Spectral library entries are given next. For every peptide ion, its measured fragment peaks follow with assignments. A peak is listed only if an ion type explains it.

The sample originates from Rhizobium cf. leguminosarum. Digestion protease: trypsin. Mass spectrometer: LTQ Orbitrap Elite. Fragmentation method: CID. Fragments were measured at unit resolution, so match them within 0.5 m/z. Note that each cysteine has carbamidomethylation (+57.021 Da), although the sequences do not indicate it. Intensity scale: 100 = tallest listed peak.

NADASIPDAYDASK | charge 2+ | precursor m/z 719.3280
> m/z 1253.4; y 1.8; annotation y12 isotope
> m/z 1252.5; y 5.6; annotation y12
> m/z 1137.3; y 4.6; annotation y11
> m/z 1067.4; y 3.7; annotation y10 isotope
> m/z 1066.4; y 17.8; annotation y10
> m/z 980.2; y 2.5; annotation y9 isotope
> m/z 979.4; y 12.0; annotation y9
> m/z 867.2; y 17.2; annotation y8 isotope
> m/z 866.3; y 100.0; annotation y8
> m/z 710.2; y 9.9; annotation precursor-18(2+)
> m/z 573.0; y 1.6; annotation b6 isotope
> m/z 572.2; y 15.7; annotation b6
> m/z 554.0; y 26.7; annotation b6-18
> m/z 459.0; y 5.4; annotation b5
> m/z 441.0; y 2.9; annotation b5-18
> m/z 420.1; y 1.7; annotation y4
> m/z 372.0; y 4.5; annotation b4
> m/z 300.9; y 2.2; annotation b3
Confidence: 99%

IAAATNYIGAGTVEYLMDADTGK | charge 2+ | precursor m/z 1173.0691
> m/z 1917.9; y 11.6; annotation y18
> m/z 1854.9; y 9.4; annotation b18
> m/z 1804.9; y 7.0; annotation y17 isotope
> m/z 1803.7; y 7.3; annotation y17
> m/z 1641.7; y 23.1; annotation y16 isotope
> m/z 1640.7; y 30.7; annotation y16
> m/z 1622.7; y 9.8; annotation y16-18
> m/z 1528.6; y 84.3; annotation y15 isotope
> m/z 1527.6; y 100.0; annotation y15
> m/z 1510.6; y 12.4; annotation y15-18 isotope
> m/z 1509.7; y 13.4; annotation y15-18
> m/z 1471.6; y 15.4; annotation y14 isotope
> m/z 1470.7; y 27.8; annotation y14
> m/z 1453.6; y 5.9; annotation y14-17
> m/z 1399.6; y 69.9; annotation y13
> m/z 1381.6; y 8.4; annotation y13-18
> m/z 1343.6; y 6.6; annotation y12 isotope
> m/z 1342.6; y 13.7; annotation y12
> m/z 1332.6; y 7.8; annotation b14
> m/z 1242.5; y 9.8; annotation y11 isotope
> m/z 1241.5; y 25.2; annotation y11
> m/z 1203.6; y 6.0; annotation b13
> m/z 1185.5; y 8.0; annotation b13-18
> m/z 1143.4; y 20.1; annotation y10 isotope
> m/z 1142.4; y 47.8; annotation y10
> m/z 1014.4; y 14.5; annotation y9 isotope
> m/z 1013.4; y 22.9; annotation y9
> m/z 946.4; y 10.8; annotation b10
> m/z 929.3; y 7.7; annotation b10-17
> m/z 850.3; y 16.2; annotation y8
> m/z 818.4; y 11.1; annotation b8
> m/z 801.3; y 20.7; annotation b8-17
> m/z 800.3; y 8.1; annotation b8-18
> m/z 737.2; y 16.4; annotation y7
> m/z 705.3; y 7.5; annotation b7
> m/z 687.3; y 9.4; annotation b7-18
> m/z 606.1; y 8.6; annotation y6
Confidence: 99%

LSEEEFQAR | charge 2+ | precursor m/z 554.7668
> m/z 996.3; y 25.9; annotation y8 isotope
> m/z 995.4; y 39.2; annotation y8
> m/z 977.4; y 7.5; annotation y8-18
> m/z 935.3; y 5.9; annotation b8 isotope
> m/z 934.3; y 13.8; annotation b8
> m/z 909.3; y 32.6; annotation y7 isotope
> m/z 908.4; y 79.2; annotation y7
> m/z 890.4; y 5.5; annotation y7-18
> m/z 864.3; y 7.5; annotation b7 isotope
> m/z 863.2; y 13.2; annotation b7
> m/z 845.3; y 7.2; annotation b7-18
> m/z 780.3; y 28.1; annotation y6 isotope
> m/z 779.3; y 56.6; annotation y6
> m/z 736.2; y 5.8; annotation b6 isotope
> m/z 735.2; y 12.4; annotation b6
> m/z 717.2; y 9.4; annotation b6-18
> m/z 651.2; y 18.3; annotation y5 isotope
> m/z 650.2; y 59.1; annotation y5
> m/z 589.2; y 6.0; annotation b5 isotope
> m/z 588.1; y 20.8; annotation b5
> m/z 570.1; y 12.0; annotation b5-18
> m/z 545.7; y 100.0; annotation precursor-18(2+)
> m/z 522.2; y 24.1; annotation y4 isotope
> m/z 521.2; y 96.1; annotation y4
> m/z 498.1; y 24.2; annotation y8(2+)
> m/z 459.1; y 21.2; annotation b4
> m/z 454.6; y 32.4; annotation y7(2+)
> m/z 445.6; y 24.4; annotation y7-18(2+)
> m/z 441.1; y 10.7; annotation b4-18
> m/z 431.1; y 5.5; annotation a4
> m/z 374.0; y 46.7; annotation y3
> m/z 330.0; y 8.7; annotation b3
> m/z 311.9; y 21.6; annotation b3-18
> m/z 246.0; y 34.9; annotation y2
> m/z 201.0; y 16.9; annotation b2
Confidence: 99%

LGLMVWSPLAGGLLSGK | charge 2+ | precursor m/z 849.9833
> m/z 1495.7; y 3.1; annotation b15
> m/z 1415.6; y 2.7; annotation y14
> m/z 1408.7; y 7.3; annotation b14
> m/z 1295.6; y 3.6; annotation b13
> m/z 1285.5; y 3.4; annotation y13 isotope
> m/z 1284.6; y 25.9; annotation y13
> m/z 1186.5; y 11.4; annotation y12 isotope
> m/z 1185.5; y 100.0; annotation y12
> m/z 1167.5; y 4.9; annotation y12-18
> m/z 1068.4; y 7.6; annotation b10
> m/z 1000.4; y 7.3; annotation y11 isotope
> m/z 999.4; y 71.9; annotation y11
> m/z 997.3; y 3.7; annotation b9
> m/z 913.3; y 5.8; annotation y10 isotope
> m/z 912.4; y 60.8; annotation y10
> m/z 840.9; y 5.0; annotation precursor-18(2+)
> m/z 815.3; y 2.8; annotation y9
> m/z 787.3; y 11.6; annotation b7
> m/z 769.3; y 8.3; annotation b7-18
> m/z 764.8; y 3.1; annotation y15(2+)
> m/z 759.2; y 3.9; annotation a7
> m/z 702.2; y 7.8; annotation y8
> m/z 701.3; y 2.4; annotation b6 isotope
> m/z 700.2; y 24.3; annotation b6
> m/z 682.3; y 3.0; annotation b6-18
> m/z 672.2; y 6.2; annotation a6
> m/z 631.2; y 11.4; annotation y7
> m/z 514.1; y 13.5; annotation b5
> m/z 486.1; y 9.4; annotation a5
> m/z 415.1; y 3.5; annotation b4
> m/z 290.9; y 3.3; annotation y3
Confidence: 99%